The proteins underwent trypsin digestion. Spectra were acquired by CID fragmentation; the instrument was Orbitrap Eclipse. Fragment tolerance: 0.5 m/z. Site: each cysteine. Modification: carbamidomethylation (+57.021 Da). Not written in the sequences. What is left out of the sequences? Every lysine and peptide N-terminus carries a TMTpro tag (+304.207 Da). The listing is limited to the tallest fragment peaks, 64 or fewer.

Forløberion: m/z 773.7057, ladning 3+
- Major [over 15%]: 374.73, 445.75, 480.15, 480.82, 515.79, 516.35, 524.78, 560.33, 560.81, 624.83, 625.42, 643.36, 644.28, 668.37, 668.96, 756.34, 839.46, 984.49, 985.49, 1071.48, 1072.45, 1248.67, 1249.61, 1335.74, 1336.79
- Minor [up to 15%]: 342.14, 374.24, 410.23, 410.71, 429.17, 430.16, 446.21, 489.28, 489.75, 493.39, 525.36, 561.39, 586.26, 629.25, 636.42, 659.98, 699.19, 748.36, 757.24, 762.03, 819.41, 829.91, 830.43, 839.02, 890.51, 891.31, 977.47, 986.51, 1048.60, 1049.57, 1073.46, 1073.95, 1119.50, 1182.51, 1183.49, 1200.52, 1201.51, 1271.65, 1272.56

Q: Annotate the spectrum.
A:
643.36 → y6
984.49 → y9
668.37 → b12(2+)
560.33 → b10(2+)
624.83 → b11(2+)
1071.48 → y10
644.28 → y6 isotope
1072.45 → y10 isotope
445.75 → b7(2+)
374.73 → b5(2+)
1248.67 → b11
1249.61 → b11 isotope
1335.74 → b12
1336.79 → b12 isotope
1200.52 → y11
1271.65 → y12
839.02 → b15(2+)
1201.51 → y11 isotope
890.51 → b7
1119.50 → b10
1048.60 → b9
410.23 → b6(2+)
977.47 → b8
489.28 → y4
1272.56 → y12 isotope
1183.49 → y11-NH3
636.42 → y12(2+)
1049.57 → b9 isotope
819.41 → b6
1182.51 → y11-H2O
374.24 → y3
748.36 → b5
829.91 → b15-H2O(2+)

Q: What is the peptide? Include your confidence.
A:
1. EATAAAASAAESPDEPGDQAR [secure, 99%]

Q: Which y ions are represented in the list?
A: y3, y4, y6, y9, y10, y11 and y12.

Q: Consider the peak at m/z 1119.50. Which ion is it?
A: m/z 1119.50 is due to b10, that is, the first 10 residues (EATAAAASAA), charge 1+.

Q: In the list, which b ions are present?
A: b5, b6, b7, b8, b9, b10, b11, b12 and b15.